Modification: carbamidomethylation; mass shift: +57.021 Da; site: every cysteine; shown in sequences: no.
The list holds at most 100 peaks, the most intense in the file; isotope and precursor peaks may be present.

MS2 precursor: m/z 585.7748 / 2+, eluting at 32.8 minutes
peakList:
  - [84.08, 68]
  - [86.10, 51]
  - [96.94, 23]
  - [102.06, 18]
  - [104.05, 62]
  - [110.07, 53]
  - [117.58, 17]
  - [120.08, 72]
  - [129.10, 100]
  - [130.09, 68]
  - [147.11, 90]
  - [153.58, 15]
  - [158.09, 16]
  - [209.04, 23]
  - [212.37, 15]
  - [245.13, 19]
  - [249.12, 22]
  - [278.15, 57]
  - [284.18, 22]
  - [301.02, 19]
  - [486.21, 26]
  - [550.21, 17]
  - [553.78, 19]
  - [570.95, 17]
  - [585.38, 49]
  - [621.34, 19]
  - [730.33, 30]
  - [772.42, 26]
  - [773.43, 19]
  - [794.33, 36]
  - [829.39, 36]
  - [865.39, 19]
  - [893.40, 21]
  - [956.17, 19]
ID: M(+15.99)MRDPFVMK
Confidence: 60%
Not ruled out: MM(+15.99)RDPFVMK (prob. 40%)
Neutral mass: 1169.535 Da
Peak identities, assuming the first: 147.11 (y1), 278.15 (y2), 621.34 (y5), 550.21 (b4), 794.33 (b6), 893.40 (b7), 129.10 (y1-H2O), 130.09 (y1-NH3), 486.21 (b4-CH4SO), 730.33 (b6-CH4SO), 829.39 (b7-CH4SO), 84.08 (immonium K-NH3), 104.05 (immonium M), 120.08 (immonium F)

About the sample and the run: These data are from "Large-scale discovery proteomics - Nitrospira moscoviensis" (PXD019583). The sample was obtained from Nitrospira moscoviensis. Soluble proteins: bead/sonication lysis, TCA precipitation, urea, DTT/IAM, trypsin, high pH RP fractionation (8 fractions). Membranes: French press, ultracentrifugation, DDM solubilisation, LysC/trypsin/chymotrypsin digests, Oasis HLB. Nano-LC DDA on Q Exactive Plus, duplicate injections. Sample conditions: run type: fraction series; strain: M-1; genome: NZ_CP011801.1; material: cells; medium: NOB mineral salts medium with nitrite; setting: membrane bioreactor, steady state; extract: soluble protein fraction, high pH reversed-phase fractionated; fraction: high pH fraction 6. Digest: trypsin.